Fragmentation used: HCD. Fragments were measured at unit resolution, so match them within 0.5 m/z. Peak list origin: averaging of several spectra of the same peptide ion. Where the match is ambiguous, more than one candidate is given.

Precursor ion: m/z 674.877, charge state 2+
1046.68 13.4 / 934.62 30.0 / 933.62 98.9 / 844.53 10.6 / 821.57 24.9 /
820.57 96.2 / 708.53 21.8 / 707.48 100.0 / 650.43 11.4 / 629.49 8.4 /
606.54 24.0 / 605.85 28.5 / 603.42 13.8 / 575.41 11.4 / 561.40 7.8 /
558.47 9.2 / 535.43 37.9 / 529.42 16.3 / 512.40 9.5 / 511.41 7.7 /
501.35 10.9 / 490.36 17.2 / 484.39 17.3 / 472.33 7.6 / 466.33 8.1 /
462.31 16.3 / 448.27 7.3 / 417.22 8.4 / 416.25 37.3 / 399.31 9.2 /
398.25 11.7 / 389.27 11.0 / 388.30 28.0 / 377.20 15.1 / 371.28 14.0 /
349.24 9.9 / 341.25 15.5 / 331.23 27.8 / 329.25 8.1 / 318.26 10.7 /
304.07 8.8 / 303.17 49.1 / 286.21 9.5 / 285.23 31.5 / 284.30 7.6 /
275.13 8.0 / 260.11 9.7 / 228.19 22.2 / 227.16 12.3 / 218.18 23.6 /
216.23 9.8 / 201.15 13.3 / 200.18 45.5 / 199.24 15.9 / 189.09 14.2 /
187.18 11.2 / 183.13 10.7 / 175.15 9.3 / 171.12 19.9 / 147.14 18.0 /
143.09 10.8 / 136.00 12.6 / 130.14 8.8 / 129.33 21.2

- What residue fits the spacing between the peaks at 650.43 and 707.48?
  The gap amounts to 57.05; the matching residue is glycine (G) at residue mass 57.02.

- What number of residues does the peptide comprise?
  The peptide has 13 residues.

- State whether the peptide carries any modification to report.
  Nope.

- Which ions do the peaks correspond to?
  y1 147.14; y2 218.18; y3 331.23; y5 535.43; y6 650.43; y7 707.48; y8 820.57; y9 933.62; y10 1046.68; b2 189.09; b3 303.17; b4 416.25; b5 529.42; y2-H2O 200.18; b2-H2O 171.12; b3-H2O 285.23; b4-H2O 398.25; b5-H2O 511.41; b5-NH3 512.40; a3 275.13; a4 388.30; a5 501.35; b4 M+1 417.22; y7 M+1 708.53; y8 M+1 821.57; y9 M+1 934.62

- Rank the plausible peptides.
  STNILLGDGFIAK
Confidence in the match: 99%

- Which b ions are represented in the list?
  b2, b3, b4 and b5.

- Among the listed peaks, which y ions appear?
  y1, y2, y3, y5, y6, y7, y8, y9 and y10.